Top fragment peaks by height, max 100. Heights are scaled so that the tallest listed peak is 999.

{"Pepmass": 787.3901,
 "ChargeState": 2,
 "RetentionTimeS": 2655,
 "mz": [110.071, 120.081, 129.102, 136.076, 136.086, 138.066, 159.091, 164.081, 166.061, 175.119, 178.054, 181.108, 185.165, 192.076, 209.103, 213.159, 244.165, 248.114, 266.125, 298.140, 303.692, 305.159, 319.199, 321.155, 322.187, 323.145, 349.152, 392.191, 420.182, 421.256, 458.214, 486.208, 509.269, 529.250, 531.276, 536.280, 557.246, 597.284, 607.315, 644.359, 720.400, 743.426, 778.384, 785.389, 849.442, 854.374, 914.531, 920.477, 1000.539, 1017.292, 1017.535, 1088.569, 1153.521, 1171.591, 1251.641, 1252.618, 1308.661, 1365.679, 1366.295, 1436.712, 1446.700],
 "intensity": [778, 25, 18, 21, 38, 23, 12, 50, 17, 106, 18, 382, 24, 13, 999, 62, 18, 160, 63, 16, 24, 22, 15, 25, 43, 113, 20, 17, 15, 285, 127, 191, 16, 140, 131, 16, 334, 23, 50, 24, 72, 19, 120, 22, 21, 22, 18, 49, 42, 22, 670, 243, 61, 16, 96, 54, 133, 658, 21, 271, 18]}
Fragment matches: 110.071 [Imm-H], 120.081 [Imm-F], 136.076 [Imm-Y], 175.119 [y(1)], 181.108 [a(2)], 209.103 [b(2)], 248.114 [b(3)-18], 266.125 [b(3)], 298.140 [PAE internal], 305.159 [y(2)-17], 322.187 [y(2)], 323.145 [b(4)], 349.152 [AGGY internal], 421.256 [y(3)], 458.214 [a(5)], 486.208 [b(5)], 509.269 [y(9)^2+], 529.250 [a(6)], 536.280 [y(4)], 557.246 [b(6)], 597.284 [PAEIAD internal], 607.315 [y(5)], 720.400 [y(6)], 778.384 [precursor-18^2+], 849.442 [y(7)], 854.374 [b(9)], 920.477 [y(8)], 1017.535 [y(9)], 1088.569 [y(10)], 1153.521 [b(12)], 1251.641 [y(11)], 1308.661 [y(12)], 1365.679 [y(13)], 1436.712 [y(14)]
Leading candidate: HAGGYAPAEIADVFR
Estimated confidence: 99%
Modified residues: none
Chemical formula: C71H104N20O21
Share of listed intensity explained: 89%
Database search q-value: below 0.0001
Taxon: Amycolatopsis mediterranei
Order not fixed by the main ion series: none
Likely also present: IVVQTSEAEETTASGLVIPDTAK/3 at m/z 787.08, with 213.159 [b(2)], 319.199 [y(3)], 531.276 [y(5)], 644.359 [y(6)], 743.426 [y(7)], 1446.700 [b(14)]

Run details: Species of origin: Amycolatopsis mediterranei S699. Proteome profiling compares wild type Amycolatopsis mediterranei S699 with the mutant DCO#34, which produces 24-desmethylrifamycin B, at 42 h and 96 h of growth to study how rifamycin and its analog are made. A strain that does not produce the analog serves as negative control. Sample details: material: cells. The protease used was trypsin. The peptides were measured on Q Exactive.